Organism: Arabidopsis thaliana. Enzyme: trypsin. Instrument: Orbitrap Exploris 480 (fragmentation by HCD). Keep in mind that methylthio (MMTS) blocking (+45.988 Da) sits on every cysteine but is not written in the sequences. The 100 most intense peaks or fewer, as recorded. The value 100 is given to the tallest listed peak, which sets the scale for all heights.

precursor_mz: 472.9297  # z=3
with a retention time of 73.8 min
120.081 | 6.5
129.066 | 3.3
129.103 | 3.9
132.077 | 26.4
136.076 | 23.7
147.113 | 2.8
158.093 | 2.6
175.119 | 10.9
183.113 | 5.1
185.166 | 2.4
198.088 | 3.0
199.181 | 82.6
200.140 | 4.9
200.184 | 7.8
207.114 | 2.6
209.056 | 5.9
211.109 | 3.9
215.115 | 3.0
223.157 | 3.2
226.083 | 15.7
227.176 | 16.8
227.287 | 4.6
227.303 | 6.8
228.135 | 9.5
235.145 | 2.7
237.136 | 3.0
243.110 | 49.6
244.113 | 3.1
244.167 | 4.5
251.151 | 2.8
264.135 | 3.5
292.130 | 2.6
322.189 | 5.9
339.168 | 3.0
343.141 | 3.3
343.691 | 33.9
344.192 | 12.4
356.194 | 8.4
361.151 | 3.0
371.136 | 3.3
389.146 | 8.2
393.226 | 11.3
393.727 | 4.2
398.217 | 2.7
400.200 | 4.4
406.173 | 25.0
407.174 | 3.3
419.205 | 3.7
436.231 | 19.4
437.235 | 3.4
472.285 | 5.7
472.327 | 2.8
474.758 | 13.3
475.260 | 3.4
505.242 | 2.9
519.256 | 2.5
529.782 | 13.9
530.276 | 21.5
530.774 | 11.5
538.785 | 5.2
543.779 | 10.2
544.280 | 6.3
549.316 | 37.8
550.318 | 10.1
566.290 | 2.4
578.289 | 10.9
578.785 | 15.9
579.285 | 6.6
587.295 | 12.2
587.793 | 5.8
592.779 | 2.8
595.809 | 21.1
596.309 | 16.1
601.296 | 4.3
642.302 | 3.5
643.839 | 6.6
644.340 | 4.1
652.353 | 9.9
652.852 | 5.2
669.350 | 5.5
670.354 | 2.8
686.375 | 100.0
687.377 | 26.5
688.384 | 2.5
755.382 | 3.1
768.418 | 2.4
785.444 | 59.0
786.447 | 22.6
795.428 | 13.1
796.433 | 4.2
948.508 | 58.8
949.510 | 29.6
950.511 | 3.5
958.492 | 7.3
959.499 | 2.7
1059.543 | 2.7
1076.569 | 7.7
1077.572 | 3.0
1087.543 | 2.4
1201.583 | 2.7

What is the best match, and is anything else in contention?
LLNQYVHLNFR
Est. probability: 0.99
Also possible: none

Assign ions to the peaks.
| m/z | ion |
|---|---|
| 175.12 | y1 |
| 322.19 | y2 |
| 436.23 | y3 |
| 549.32 | y4 |
| 686.38 | y5 |
| 343.69 | y5++ |
| 785.44 | y6 |
| 393.23 | y6++ |
| 948.51 | y7 |
| 474.76 | y7++ |
| 1076.57 | y8 |
| 538.79 | y8++ |
| 595.81 | y9++ |
| 652.35 | y10++ |
| 227.18 | b2 |
| 158.09 | y1-NH3 |
| 419.21 | y3-NH3 |
| 669.35 | y5-NH3 |
| 768.42 | y6-NH3 |
| 1059.54 | y8-NH3 |
| 530.28 | y8-NH3++ |
| 587.30 | y9-NH3++ |
| 643.84 | y10-NH3++ |
| 199.18 | a2 |
| 200.14 | int(LN-CO) |
| 215.12 | int(NQ-CO) |
| 223.16 | int(HL-CO) |
| 228.14 | int(LN) |
| 237.14 | int(VH) |
| 243.11 | int(NQ) |
| 251.15 | int(HL) |
| 264.14 | int(QY-CO) |
| 292.13 | int(QY) |
| 356.19 | int(LNQ) |
| 400.20 | int(YVH) |
| 406.17 | int(NQY) |
| 505.24 | int(NQYV) |
| 519.26 | int(LNQY) |
| 120.08 | immonium F |
| 136.08 | immonium Y |
| 200.18 | a2 isotope |
| 244.11 | int(NQ) isotope |
| 344.19 | y5++ isotope |
| 393.73 | y6++ isotope |
| 407.17 | int(NQY) isotope |
| 437.24 | y3 isotope |
| 475.26 | y7++ isotope |
| 530.77 | y8-NH3++ isotope |
| 550.32 | y4 isotope |
| 587.79 | y9-NH3++ isotope |
| 596.31 | y9++ isotope |
| 644.34 | y10-NH3++ isotope |
| 652.85 | y10++ isotope |
| 670.35 | y5-NH3 isotope |
| 687.38 | y5 isotope |
| 688.38 | y5 2nd isotope |
| 786.45 | y6 isotope |
| 949.51 | y7 isotope |
| 950.51 | y7 2nd isotope |
| 1077.57 | y8 isotope |